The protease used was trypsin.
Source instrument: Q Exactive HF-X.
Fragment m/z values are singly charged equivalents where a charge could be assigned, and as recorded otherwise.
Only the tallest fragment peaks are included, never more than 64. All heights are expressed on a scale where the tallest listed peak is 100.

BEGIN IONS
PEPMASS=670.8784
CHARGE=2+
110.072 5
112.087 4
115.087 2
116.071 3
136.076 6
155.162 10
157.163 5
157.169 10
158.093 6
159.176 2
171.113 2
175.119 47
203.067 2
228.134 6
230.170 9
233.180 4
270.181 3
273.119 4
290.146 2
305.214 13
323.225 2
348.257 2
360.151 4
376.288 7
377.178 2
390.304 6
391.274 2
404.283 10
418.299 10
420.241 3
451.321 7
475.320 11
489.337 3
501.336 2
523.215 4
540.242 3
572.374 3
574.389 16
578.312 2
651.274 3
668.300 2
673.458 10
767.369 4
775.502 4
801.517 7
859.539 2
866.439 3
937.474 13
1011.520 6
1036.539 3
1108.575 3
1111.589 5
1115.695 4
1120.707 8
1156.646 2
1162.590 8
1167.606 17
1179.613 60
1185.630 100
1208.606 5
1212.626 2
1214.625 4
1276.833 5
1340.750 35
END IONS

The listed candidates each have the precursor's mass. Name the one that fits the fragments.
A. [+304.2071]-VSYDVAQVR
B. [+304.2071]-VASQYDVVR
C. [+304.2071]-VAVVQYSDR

Answer: C, [+304.2071]-VAVVQYSDR.

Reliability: 0.99
Peak identities:
175.119: y1
1340.750: prec
574.389: b3
937.474: y8
305.214: whole tag
475.320: b2
404.283: b1
673.458: b4
801.517: b5
376.288: a1
136.076: Imm-Y
158.093: y1-NH3
273.119: y2-NH3
360.151: y3-NH3
523.215: y4-NH3
112.087: Imm-R-NH3
767.369: y6
540.242: y4
866.439: y7
651.274: y5-NH3
270.181: internal AVV
377.178: y3
668.300: y5
290.146: y2